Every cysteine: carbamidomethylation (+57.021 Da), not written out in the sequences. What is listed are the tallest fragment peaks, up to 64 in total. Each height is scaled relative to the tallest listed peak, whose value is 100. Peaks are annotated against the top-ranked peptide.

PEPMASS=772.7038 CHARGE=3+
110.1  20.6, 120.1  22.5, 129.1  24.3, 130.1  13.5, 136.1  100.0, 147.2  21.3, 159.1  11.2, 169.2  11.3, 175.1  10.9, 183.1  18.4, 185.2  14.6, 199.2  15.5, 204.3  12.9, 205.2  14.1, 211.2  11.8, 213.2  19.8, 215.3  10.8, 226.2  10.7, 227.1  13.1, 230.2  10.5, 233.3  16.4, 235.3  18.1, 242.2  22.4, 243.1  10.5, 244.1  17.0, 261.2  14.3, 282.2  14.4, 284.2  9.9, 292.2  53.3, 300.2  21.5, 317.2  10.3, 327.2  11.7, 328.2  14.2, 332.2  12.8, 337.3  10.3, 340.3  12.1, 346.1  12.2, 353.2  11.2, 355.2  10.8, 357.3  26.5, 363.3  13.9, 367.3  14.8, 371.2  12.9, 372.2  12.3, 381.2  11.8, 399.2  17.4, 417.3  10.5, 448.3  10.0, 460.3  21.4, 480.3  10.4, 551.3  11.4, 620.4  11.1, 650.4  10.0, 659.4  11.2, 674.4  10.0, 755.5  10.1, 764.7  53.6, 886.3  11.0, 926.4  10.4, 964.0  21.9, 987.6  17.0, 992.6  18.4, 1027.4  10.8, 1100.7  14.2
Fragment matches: 147.2 [y1], 204.3 [y2], 317.2 [y3], 448.3 [y4], 659.4 [y11^2+], 764.7 [y13^2+], 129.1 [b2], 292.2 [b3], 300.2 [y3-17], 110.1 [Imm-H], 120.1 [Imm-F], 136.1 [Imm-Y]
Possible peptides:
  AGYVPDSVPLEHHMFGMMLGK (prob. 90%)
Molecular formula: C104H158N26O28S3; Calculated mass: 2315.0901 Da; Share of listed intensity explained: 34%; Backbone bonds with an ion: 8 of 20; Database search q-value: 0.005; Measured neutral mass: 2315.090 Da; Order taken from the database: A1-G2, V4-V8, P9-L10, E11-M17

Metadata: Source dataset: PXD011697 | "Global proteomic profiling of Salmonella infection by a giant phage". The sample was prepared from Salmonella phage SPN3US. Recorded for this sample: material: cells; medium: M9CA medium with glucose. Peptides were generated by digestion with trypsin. Which instrument? Orbitrap Fusion Lumos. MS2 resolution: low (0.5 m/z tolerance).